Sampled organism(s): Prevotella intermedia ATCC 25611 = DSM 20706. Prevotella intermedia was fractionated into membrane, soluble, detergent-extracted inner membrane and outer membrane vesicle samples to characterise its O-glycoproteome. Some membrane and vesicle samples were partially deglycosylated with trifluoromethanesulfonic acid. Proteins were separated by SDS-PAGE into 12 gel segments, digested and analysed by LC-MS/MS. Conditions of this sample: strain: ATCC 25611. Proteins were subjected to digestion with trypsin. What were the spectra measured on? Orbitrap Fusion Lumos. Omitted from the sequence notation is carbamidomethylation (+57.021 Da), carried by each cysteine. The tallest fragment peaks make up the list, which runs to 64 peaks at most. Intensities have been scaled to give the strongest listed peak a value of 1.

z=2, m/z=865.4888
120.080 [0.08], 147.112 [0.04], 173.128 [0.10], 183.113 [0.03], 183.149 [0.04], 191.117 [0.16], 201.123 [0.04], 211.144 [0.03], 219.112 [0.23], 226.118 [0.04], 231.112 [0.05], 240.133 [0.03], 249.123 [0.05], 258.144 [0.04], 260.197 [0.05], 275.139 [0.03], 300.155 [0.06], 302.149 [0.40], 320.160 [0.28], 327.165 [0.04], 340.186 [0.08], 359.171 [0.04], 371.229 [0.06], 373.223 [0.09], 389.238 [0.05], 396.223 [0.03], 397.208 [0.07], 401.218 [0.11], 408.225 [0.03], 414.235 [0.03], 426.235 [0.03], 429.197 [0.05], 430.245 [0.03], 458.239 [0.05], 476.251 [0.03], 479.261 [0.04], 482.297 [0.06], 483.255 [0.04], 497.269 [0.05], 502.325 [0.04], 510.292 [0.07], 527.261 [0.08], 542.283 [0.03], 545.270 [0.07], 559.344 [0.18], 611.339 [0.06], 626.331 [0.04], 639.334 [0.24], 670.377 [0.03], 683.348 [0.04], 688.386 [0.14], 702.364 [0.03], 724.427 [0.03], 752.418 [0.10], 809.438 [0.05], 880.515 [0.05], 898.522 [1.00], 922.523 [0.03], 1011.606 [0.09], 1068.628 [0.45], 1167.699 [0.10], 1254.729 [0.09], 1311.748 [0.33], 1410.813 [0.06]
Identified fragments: imm(F) at 120.080; y1 at 147.112; int(TV-CO) at 173.128; int(TV-H2O) at 183.113; int(IP-CO) at 183.149; a2 at 191.117; int(TV) at 201.123; int(IP) at 211.144; b2 at 219.112; int(FT-H2O) at 231.112; int(TVG-H2O) at 240.133; int(FT) at 249.123; int(TVG) at 258.144; y2 at 260.197; int(IEG) at 300.155; b3-H2O at 302.149; b3 at 320.160; int(PIE) at 340.186; y3-H2O at 371.229; y3 at 389.238; int(PIEG) at 397.208; b4-H2O at 401.218; int(EGLE) at 429.197; b5-H2O at 458.239; b5 at 476.251; y4 at 502.325; int(PIEGL) at 510.292; b6-H2O at 545.270; y5 at 559.344; int(PIEGLE) at 639.334; y6-H2O at 670.377; y6 at 688.386; y8-H2O at 880.515; y8 at 898.522; y9 at 1011.606; y10 at 1068.628; y11 at 1167.699; y12 at 1254.729; y13 at 1311.748; y14 at 1410.813
Match: AFTVGSVGIPIEGLEIK (confidence 0.99)
Modifications: none | Calculated monoisotopic mass: 1728.9662 Da | Matched intensity: 83% | Cleavages seen: 14 of 16 | Precursor neutral mass: 1728.963 Da